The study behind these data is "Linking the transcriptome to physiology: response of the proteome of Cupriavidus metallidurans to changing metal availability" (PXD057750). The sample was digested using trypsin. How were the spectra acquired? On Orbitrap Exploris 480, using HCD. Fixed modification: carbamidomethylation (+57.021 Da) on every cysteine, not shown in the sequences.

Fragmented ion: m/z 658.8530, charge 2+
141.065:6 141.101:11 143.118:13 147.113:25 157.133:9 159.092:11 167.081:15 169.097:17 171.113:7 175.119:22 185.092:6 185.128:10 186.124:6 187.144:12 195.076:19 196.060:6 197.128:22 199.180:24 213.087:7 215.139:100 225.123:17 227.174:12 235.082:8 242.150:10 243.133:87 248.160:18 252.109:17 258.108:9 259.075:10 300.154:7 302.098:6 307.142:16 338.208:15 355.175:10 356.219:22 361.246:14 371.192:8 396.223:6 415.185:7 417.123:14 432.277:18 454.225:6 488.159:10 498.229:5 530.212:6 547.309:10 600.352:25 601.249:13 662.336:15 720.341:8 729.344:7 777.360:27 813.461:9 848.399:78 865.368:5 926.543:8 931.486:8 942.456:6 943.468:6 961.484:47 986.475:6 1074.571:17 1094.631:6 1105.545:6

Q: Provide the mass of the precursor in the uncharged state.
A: By the relation M = (m/z − 1.00728) × 2, M is 1315.691 Da.

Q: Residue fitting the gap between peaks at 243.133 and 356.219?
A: Gap 113.086: leucine or isoleucine (L/I), residue mass 113.084.

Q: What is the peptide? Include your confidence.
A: ELLLADDDALTK - 0.99

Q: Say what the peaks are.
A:
| m/z | ion |
|---|---|
| 147.113 | y1 |
| 157.133 | internal LA-28 |
| 185.128 | internal LA |
| 199.180 | internal LL-28 |
| 215.139 | a2 |
| 225.123 | b2-18 |
| 227.174 | internal LL |
| 243.133 | b2 |
| 248.160 | y2 |
| 300.154 | internal LAD |
| 302.098 | internal ADD |
| 338.208 | b3-18 |
| 356.219 | b3 |
| 361.246 | y3 |
| 415.185 | internal LADD |
| 417.123 | internal ADDD |
| 432.277 | y4 |
| 547.309 | y5 |
| 662.336 | y6 |
| 777.360 | y7 |
| 848.399 | y8 |
| 943.468 | y9-18 |
| 961.484 | y9 |
| 1074.571 | y10 |

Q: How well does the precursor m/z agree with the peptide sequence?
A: Theoretical m/z = 658.8508, thus error = +3.3 ppm.